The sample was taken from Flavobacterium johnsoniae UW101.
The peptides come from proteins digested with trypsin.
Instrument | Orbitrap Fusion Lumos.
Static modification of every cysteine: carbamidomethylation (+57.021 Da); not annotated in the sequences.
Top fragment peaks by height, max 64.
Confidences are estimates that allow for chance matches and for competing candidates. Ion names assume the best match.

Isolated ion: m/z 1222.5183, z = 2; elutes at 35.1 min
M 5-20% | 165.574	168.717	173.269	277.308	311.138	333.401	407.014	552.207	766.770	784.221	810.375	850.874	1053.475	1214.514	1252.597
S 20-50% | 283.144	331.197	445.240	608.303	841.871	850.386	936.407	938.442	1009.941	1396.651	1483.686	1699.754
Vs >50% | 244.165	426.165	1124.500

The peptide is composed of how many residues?
22 residues.

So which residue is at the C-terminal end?
It is lysine (K).

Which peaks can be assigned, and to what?
m/z 244.165: y_2
m/z 283.144: a_2
m/z 311.138: b_2
m/z 331.197: y_3
m/z 426.165: b_3
m/z 445.240: y_4
m/z 608.303: y_5
m/z 810.375: y_7
m/z 841.871: y_16-17(2+)
m/z 850.386: y_16(2+)
m/z 936.407: y_18(2+)
m/z 938.442: y_8
m/z 1009.941: y_19(2+)
m/z 1053.475: y_9
m/z 1124.500: y_10
m/z 1252.597: y_11
m/z 1396.651: y_13
m/z 1483.686: y_14
m/z 1699.754: y_16

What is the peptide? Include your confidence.
YFDFGDSESGSKADQAMYNSPK
Match probability: 99%

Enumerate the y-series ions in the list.
y2, y3, y4, y5, y7, y8, y9, y10, y11, y13, y14, y16, y18 and y19.

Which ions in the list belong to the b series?
b2 and b3.

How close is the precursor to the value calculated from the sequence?
Calc. m/z 1222.5210, error -2.2 ppm.

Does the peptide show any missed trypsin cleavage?
No cut occurred after K12, so the count is 1.